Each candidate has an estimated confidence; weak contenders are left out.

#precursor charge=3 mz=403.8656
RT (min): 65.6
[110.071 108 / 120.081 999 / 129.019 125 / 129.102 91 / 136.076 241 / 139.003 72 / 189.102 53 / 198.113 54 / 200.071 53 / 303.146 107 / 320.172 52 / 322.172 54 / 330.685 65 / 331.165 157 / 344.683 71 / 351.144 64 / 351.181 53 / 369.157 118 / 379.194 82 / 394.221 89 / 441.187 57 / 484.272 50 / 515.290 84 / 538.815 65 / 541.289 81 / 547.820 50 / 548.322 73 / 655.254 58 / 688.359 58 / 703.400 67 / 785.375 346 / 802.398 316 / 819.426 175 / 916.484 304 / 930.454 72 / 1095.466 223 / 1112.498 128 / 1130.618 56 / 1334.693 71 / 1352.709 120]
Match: KQHFFNQNF
Conf.: confident, 99%
Chemical formula: C57H76N16O14; Calculated mass: 1208.5727 Da; Precursor mass error: +1.9 ppm; Bond coverage: 5 of 8; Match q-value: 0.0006; Taxon: Homo sapiens; Neutral mass: 1208.575 Da; Order not shown by the fragments: K1-H3, N8-F9
Identified fragments: 110.071 = immonium H | 120.081 = b2-H2O²⁺ | 189.102 = b3-NH3²⁺ | 344.683 = b5²⁺ | 394.221 = b3 | 541.289 = b4 | 688.359 = b5 | 785.375 = b6-NH3 | 802.398 = b6 | 930.454 = b7

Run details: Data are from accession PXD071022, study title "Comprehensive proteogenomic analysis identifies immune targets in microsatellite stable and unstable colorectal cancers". Species of origin: Homo sapiens. Sample conditions: material: primary tumor tissue (colon); clinical group: colorectal adenocarcinoma; extract: HLA class I peptides (W6/32 immunoprecipitation). Undigested sample; no protease applied. Mass spectrometer used: Orbitrap Ascend.